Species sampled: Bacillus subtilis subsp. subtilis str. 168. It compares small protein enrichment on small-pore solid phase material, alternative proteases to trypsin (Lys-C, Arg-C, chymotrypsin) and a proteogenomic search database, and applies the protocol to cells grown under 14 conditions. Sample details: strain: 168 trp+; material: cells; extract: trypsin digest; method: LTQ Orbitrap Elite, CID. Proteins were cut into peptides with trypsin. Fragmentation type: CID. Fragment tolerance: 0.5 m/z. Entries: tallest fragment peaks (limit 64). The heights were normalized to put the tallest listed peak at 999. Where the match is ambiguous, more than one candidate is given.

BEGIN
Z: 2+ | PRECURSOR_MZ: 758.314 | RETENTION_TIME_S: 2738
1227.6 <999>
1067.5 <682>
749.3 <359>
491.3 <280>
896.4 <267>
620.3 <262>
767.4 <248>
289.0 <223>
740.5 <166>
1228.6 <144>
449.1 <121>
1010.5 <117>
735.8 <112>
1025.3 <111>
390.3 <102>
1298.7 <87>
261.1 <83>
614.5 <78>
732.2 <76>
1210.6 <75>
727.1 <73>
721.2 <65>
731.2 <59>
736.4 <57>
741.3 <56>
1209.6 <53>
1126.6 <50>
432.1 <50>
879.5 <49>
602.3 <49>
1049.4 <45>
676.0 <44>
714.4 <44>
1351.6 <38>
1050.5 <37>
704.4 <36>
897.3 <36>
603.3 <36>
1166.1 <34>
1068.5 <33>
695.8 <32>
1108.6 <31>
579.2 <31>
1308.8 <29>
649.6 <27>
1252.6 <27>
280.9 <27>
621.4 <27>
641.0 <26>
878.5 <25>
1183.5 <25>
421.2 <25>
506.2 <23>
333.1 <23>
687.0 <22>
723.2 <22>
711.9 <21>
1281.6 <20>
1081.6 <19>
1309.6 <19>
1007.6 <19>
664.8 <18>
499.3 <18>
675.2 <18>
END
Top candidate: (cam)-C(cam)AC(cam)GNEFETGSVK (0.90)
Chemical formula: C60H94N18O24S2; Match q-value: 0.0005; Precursor neutral mass: 1514.613 Da; Residues whose order the peaks leave open: F7-E8, S11-K13
Peaks accounted for: 333.1 = y3 +SVK; 390.3 = y4 +G; 491.3 = y5 +T; 767.4 = y7 +FE; 896.4 = y8 +E; 1010.5 = y9 +N; 1067.5 = y10 +G; 1227.6 = y11 +C(cam); 1298.7 = y12 +A; 289.0 = b2 +(cam)-C(cam)A; 449.1 = b3 +C(cam); 506.2 = b4 +G; 1025.3 = b8; 1183.5 = b10 +TG; 878.5 = y8-H2O; 879.5 = y8-NH3; 1049.4 = y10-H2O; 1209.6 = y11-H2O; 1210.6 = y11-NH3; 1281.6 = y12-NH3; 432.1 = b3-NH3; 731.2 = b6-H2O; 732.2 = b6-NH3; 1351.6 = b12-H2O; 261.1 = a2; 421.2 = a3; 620.3 = y6 or b5; 749.3 = prec-H2O++; 897.3 = y8 13C; 1068.5 = y10 13C; 1228.6 = y11 13C